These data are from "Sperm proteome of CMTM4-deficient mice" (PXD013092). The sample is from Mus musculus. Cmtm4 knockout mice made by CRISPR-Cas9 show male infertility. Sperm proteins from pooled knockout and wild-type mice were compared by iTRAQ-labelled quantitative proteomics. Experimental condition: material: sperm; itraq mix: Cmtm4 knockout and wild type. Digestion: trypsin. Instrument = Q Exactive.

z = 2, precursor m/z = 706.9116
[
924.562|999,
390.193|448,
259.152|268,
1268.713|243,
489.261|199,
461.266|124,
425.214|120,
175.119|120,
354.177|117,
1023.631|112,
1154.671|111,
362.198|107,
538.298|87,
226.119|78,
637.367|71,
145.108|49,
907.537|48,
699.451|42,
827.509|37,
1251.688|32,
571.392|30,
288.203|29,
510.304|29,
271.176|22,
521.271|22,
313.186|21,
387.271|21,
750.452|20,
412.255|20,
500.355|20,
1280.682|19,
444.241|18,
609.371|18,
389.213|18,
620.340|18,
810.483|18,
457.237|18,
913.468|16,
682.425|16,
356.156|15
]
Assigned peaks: {"intact tag": 145.108, "y1": 175.119, "int(PQ)": 226.119, "b1": 259.152, "y2-17": 271.176, "y2": 288.203, "int(QAL)": 313.186, "int(PQQ)": 354.177, "a2": 362.198, "y3": 387.271, "b2": 390.193, "int(QALV)": 412.255, "int(PQQA)": 425.214, "a3": 461.266, "b3": 489.261, "y4": 500.355, "int(PQQAL)": 538.298, "y5": 571.392, "int(PQQALV)": 637.367, "y6-17": 682.425, "y6": 699.451, "y7-17": 810.483, "y7": 827.509, "y8-17": 907.537, "b7": 913.468, "y8": 924.562, "y9": 1023.631, "y10": 1154.671}
Suggested sequence: (itraq4)-NMVPQQALVIR
Certainty: 99%
Chemical formula: C59[13C]3H109N18[15N]O16S
Theoretical neutral mass: 1411.8091 Da
Error: -0.3 ppm
Intensity explained: 88%
Measured neutral mass: 1411.809 Da
Order taken from the database: none